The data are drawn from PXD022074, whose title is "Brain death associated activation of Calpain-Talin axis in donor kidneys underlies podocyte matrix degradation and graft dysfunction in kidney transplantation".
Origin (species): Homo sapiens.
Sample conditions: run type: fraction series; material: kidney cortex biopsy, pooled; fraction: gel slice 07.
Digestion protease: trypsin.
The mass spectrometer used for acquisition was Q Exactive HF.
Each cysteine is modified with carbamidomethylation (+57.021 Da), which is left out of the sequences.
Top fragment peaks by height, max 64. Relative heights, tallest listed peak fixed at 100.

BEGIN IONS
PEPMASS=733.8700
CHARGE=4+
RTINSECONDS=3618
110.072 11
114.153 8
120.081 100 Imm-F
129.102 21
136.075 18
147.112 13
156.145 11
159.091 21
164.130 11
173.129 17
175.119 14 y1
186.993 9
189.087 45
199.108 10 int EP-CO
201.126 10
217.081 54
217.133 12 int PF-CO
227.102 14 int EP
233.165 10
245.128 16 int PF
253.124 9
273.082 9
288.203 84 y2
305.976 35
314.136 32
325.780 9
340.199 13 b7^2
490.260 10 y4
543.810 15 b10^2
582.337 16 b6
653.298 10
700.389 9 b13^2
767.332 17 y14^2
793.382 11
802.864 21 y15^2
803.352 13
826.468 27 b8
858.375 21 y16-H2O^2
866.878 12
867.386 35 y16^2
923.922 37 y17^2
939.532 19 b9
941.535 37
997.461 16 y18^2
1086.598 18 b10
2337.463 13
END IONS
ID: GTRPGIPFLFLEASDRDEPGTAN[+0.9840]SDLR
How sure: medium
Observed mass: 2931.451 Da